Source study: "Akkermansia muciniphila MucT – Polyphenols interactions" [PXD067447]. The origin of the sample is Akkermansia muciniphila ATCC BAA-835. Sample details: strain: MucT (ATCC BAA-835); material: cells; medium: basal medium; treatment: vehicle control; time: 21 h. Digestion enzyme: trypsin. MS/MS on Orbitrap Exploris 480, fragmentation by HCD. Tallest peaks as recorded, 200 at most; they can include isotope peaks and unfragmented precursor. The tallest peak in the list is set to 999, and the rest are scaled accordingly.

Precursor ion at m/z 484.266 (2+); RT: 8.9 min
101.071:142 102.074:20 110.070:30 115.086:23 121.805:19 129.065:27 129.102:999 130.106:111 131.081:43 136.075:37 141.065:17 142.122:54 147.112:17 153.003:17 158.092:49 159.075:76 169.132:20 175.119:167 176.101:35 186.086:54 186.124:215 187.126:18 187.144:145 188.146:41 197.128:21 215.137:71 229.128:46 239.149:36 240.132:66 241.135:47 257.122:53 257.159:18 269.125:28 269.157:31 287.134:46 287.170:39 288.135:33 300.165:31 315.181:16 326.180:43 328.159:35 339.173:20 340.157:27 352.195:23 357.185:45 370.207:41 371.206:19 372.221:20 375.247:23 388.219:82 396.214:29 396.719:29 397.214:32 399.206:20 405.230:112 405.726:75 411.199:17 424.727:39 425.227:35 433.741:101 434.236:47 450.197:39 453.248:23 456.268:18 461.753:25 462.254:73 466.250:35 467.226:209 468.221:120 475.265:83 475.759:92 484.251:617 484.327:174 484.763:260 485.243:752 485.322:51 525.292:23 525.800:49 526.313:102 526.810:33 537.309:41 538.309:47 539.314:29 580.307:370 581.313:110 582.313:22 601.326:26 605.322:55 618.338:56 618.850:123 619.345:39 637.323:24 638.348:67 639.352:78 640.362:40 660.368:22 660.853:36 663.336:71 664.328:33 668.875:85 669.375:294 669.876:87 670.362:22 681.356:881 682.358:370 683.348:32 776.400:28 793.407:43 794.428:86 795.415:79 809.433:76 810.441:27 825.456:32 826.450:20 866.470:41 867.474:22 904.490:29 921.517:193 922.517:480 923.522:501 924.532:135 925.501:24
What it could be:
- TGKTIYER (confidence 99%)
Mods: none; Molecular formula: C42H70N12O14; Calculated mass: 966.5134 Da; Share of listed intensity explained: 29%; Bonds covered: 6 of 7; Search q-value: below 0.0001; Source protein: Vitamin B12-dependent ribonucleotide reductase (Amuc_1970, B2UNR7); Residues the ladder does not order: Y6-E7
Ions assigned: 175.119 is y1 | 467.226 is y3 | 580.307 is y4 | 681.356 is y5 | 405.230 is y6++ | 866.470 is y7 | 433.741 is y7++ | 159.075 is b2 | 287.170 is b3 | 388.219 is b4 | 793.407 is b7 | 397.214 is b7++ | 158.092 is y1-NH3 | 287.134 is y2-NH3 | 450.197 is y3-NH3 | 663.336 is y5-H2O | 664.328 is y5-NH3 | 424.727 is y7-H2O++ | 141.065 is b2-H2O | 269.157 is b3-H2O | 370.207 is b4-H2O | 131.081 is a2 | 475.265 is parent-H2O++ | 475.759 is parent-NH3++ | 136.075 is imm. Y | 425.227 is y7-H2O++ iso1 | 581.313 is y4 iso1 | 582.313 is y4 iso2 | 682.358 is y5 iso1 | 867.474 is y7 iso1